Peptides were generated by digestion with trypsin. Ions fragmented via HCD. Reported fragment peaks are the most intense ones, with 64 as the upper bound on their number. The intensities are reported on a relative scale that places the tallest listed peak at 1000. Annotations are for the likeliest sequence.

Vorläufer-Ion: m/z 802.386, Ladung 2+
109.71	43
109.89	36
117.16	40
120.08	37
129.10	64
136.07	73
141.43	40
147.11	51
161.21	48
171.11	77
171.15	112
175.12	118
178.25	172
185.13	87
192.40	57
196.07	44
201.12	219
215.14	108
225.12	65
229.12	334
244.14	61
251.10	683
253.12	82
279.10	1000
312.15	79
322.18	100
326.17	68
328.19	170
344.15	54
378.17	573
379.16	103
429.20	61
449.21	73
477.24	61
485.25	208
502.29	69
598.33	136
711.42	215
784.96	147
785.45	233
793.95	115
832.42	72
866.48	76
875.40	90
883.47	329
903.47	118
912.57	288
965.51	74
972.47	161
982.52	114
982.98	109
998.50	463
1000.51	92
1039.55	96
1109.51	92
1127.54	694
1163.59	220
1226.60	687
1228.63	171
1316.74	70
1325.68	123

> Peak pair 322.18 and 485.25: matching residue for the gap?
Subtraction gives 163.07, which matches the residue mass of tyrosine (Y) (163.06).

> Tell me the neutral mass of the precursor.
1602.757 Da, found by subtracting 1.00728 from the m/z and multiplying the difference by 2.

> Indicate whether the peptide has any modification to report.
No, there is none to report.

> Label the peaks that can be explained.
175.12 [y1] | 322.18 [y2] | 485.25 [y3] | 598.33 [y4] | 711.42 [y5] | 883.47 [y7] | 998.50 [y8] | 1127.54 [y9] | 1226.60 [y10] | 1325.68 [y11] | 279.10 [b2] | 378.17 [b3] | 477.24 [b4] | 1109.51 [y9-18] | 251.10 [a2] | 201.12 [internal VE-28] | 229.12 [internal VE] | 328.19 [internal VVE] | 120.08 [imm F] | 136.07 [imm Y]

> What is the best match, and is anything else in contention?
DYVVEDGDIIYFR (0.99)